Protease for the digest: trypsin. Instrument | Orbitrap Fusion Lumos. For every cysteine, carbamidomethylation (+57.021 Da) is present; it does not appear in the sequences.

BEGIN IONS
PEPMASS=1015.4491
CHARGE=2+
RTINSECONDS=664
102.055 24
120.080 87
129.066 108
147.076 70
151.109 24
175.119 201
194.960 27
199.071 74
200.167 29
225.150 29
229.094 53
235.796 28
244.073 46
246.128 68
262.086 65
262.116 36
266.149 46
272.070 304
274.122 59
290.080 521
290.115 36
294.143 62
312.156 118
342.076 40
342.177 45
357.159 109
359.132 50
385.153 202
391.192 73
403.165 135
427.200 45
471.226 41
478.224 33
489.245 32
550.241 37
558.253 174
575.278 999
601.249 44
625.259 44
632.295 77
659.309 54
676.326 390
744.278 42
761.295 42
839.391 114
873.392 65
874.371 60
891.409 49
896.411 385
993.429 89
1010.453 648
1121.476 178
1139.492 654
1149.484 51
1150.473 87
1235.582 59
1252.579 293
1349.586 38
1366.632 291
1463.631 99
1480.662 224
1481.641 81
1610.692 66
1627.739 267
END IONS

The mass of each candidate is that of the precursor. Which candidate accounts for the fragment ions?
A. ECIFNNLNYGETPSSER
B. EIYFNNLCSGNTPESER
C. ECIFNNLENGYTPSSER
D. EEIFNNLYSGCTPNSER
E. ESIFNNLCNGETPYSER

C, namely ECIFNNLENGYTPSSER. For the b and y ions, the match counts are 14 for A, 2 for B, 17 for C, 2 for D and 3 for E.

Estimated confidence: 0.99
Assigned peaks: 102.055 = a1, 120.080 = Imm-F, 175.119 = y1, 229.094 = int(NN), 246.128 = int(CI-CO), 262.086 = a2, 272.070 = b2-H2O, 274.122 = int(CI), 290.080 = b2, 342.177 = int(NNL), 385.153 = b3-H2O, 391.192 = y3, 403.165 = b3, 478.224 = y4, 489.245 = int(IFNN), 550.241 = b4, 558.253 = y5-NH3, 575.278 = y5, 676.326 = y6, 761.295 = b6-NH3, 839.391 = y7, 873.392 = b7-H2O, 874.371 = b7-NH3, 891.409 = b7, 896.411 = y8, 993.429 = y9-NH3, 1010.453 = y9, 1121.476 = y10-H2O, 1139.492 = y10, 1252.579 = y11, 1349.586 = y12-NH3, 1366.632 = y12, 1463.631 = y13-NH3, 1480.662 = y13, 1610.692 = y14-NH3, 1627.739 = y14